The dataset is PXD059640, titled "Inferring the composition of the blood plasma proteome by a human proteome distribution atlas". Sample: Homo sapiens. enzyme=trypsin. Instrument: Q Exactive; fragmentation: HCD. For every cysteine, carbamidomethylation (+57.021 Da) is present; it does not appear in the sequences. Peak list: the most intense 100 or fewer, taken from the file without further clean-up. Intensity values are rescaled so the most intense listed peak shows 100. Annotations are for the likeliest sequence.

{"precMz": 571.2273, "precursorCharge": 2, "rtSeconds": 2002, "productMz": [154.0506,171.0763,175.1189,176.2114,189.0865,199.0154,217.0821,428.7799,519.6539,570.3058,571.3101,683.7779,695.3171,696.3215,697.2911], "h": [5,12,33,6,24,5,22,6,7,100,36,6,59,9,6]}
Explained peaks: [(175.1189, "y(1) +R"), (695.3171, "y(5)"), (217.0821, "b(2) +SE"), (189.0865, "a(2)"), (696.3215, "y(5) isotope")]
Leading candidate: SEDDPEYMR, probability 0.65
Neutral mass: 1140.440 Da